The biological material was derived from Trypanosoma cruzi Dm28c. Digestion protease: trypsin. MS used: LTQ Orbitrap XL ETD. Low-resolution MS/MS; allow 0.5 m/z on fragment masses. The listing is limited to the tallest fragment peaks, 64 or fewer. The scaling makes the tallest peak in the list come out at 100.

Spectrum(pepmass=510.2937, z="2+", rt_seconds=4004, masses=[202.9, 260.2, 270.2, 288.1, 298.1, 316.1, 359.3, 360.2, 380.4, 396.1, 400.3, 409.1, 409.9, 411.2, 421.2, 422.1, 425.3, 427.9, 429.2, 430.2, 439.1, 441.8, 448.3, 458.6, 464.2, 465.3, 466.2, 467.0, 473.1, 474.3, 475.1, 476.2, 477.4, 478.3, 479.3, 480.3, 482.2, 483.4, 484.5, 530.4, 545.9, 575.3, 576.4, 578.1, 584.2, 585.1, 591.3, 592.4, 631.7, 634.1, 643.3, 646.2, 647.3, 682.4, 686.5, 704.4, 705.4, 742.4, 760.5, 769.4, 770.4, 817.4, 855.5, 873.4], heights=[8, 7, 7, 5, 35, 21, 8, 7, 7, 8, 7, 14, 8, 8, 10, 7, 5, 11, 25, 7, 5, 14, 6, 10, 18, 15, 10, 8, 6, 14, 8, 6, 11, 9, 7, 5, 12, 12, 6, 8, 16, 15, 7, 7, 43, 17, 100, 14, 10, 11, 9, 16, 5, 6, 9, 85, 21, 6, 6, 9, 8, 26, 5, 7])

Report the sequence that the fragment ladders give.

With m/z 510.2937 and charge 2+, the precursor has a neutral mass of 1018.573 Da.

Start at 19.018 (water plus a proton) and follow the y series from the C-terminus:
y2 260.2: +241.2 = a gap that may be K/Q + L/I (this step gives no order)
y3 359.3: +99.1 = V
y5 591.3: +232.0 = a gap that may be M + T (this step gives no order)
y6 704.4: +113.1 = L/I
y7 817.4: +113.0 = L/I
Delta (MH+ - last y): 202.2 = a gap that may be A + M, or D + S, or T + T (this step gives no order)

Reading the b ions from the N-terminus, with a proton (1.007) as the start:
b2 202.9: +201.9 = a gap that may be A + M, or D + S, or T + T (this step gives no order)
b3 316.1: +113.2 = L/I
b4 429.2: +113.1 = L/I
b5 530.4: +101.2 = T
b7 760.5: +230.1 = a gap that may be D + D, or E + T, or M + V (this step gives no order)
b8 873.4: +112.9 = L/I
The gap from the last b ion to the whole peptide (MH+, less water) is 128.2, which corresponds to K/Q

The complement of y 359.3 lies 130.9 from b 530.4: M

Partial sequence: [gap 201.9]LLTMVL(K/Q). I and L are not distinguished.

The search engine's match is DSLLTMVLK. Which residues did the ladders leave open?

DS weighs 202.059, for the gap of 201.9.
Calculated mass 1018.573 Da; observed 1018.573 Da.

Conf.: very high
Matched peaks:
202.9: b2
260.2: y2
288.1: a3
298.1: b3-H2O
316.1: b3
359.3: y3
409.1: y7^2
411.2: b4-H2O
429.2: b4
430.2: b4 isotope
473.1: y4-NH3
530.4: b5
591.3: y5
592.4: y5 isotope
643.3: b6-H2O
704.4: y6
705.4: y6 isotope
742.4: b7-H2O
760.5: b7
817.4: y7
855.5: b8-H2O
873.4: b8